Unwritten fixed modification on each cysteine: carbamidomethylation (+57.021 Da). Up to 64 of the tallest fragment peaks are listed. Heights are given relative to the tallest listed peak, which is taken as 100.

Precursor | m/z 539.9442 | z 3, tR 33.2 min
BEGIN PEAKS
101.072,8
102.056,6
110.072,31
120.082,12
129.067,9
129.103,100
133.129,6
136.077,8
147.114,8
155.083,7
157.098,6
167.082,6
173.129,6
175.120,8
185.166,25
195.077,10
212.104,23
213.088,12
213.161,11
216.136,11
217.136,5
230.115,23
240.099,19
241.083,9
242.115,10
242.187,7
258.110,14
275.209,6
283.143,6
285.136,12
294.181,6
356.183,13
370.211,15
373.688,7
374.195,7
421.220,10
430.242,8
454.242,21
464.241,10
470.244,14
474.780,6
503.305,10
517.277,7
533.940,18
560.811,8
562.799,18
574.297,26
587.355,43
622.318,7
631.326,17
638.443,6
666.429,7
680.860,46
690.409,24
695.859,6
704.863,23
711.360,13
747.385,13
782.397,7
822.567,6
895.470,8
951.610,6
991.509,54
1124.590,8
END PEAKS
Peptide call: QEPGSKPFCPTTIR
Confidence: high
Mods: only the fixed ones
Monoisotopic mass: 1616.7981 Da
Precursor mass error: +7.8 ppm
Cleavages seen: 5 of 13
From protein: Signal-induced proliferation-associated protein 1 (SIPA1, Q96FS4)
Protein's organism: Homo sapiens
Order not shown by the fragments: Q1-E2, P3-K6, P7-F8, P10-I13
Annotation: 175.120 y1 | 587.355 y5 | 294.181 y5++ | 747.385 y6 | 374.195 y6++ | 991.509 y8 | 680.860 y12++ | 454.242 y12+++ | 258.110 b2 | 240.099 b2-H2O | 241.083 b2-NH3 | 101.072 a1 | 230.115 a2 | 533.940 precursor-H2O+++ | 242.115 internal PGS | 370.211 internal PGSK | 102.056 Imm-E | 120.082 Imm-F

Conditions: The biological material was derived from Homo sapiens. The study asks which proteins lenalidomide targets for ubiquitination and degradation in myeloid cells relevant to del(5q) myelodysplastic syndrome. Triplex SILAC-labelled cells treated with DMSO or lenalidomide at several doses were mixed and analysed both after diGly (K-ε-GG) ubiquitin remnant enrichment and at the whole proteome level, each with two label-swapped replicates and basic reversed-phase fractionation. Sample details: extract: whole proteome; method: triplex SILAC (light/medium/heavy), basic reversed-phase fractionation, Q Exactive; silac mix: light DMSO, medium lenalidomide 1 uM, heavy lenalidomide 10 uM; fraction: 21. The peptide ions were fragmented by HCD.